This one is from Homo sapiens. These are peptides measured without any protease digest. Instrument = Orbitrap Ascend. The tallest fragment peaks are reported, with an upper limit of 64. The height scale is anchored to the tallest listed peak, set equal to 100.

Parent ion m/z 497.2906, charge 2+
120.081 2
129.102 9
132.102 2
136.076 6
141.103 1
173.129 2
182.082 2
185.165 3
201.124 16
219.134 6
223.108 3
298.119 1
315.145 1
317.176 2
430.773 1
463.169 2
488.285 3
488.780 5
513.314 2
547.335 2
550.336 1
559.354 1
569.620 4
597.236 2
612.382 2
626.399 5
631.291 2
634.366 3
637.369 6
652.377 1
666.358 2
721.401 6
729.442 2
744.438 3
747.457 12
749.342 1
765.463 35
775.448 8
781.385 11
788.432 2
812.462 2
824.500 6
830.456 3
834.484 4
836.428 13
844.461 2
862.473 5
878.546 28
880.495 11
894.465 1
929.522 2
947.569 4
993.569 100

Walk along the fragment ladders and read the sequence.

The precursor sits at m/z 497.2906 with charge 2+, so the neutral mass is 992.567 Da.

y series, read from the C-terminus, beginning at water plus a proton (19.018):
y1 132.102: +113.084 = L/I
y2 219.134: +87.032 = S
y 637.369: +418.235 = an unresolved gap
y 765.463: +128.094 = K
y 878.546: +113.083 = L/I
Step from the last y ion to MH+: 115.03 = D

The b ions, taken from the N-terminus, build up from a proton (1.007):
b 513.314: +512.307 = an unresolved gap
b 612.382: +99.068 = V
b 775.448: +163.066 = Y
b 862.473: +87.025 = S
From the end of the b ladder to the whole peptide (MH+, less water): 113.09 = L/I

The complement of y 637.369 lies 156.10 from b 513.314: R

The matched sequence, DIKRVYSL, has a theoretical mass of 992.565 Da. Caveat: nothing in these steps tells L from I.

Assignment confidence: 0.99
Peak identities:
  993.57 parent
  765.46 y6
  878.55 y7
  201.12 a2
  747.46 y6-H2O
  775.45 b6
  136.08 immonium Y
  219.13 y2
  637.37 y5
  488.78 parent-NH3^2+
  862.47 b7
  834.48 a7
  488.29 parent-H2O^2+
  612.38 b5
  132.10 y1
  844.46 b7-H2O
  547.34 int KRVY
  513.31 b4
  430.77 y7-H2O^2+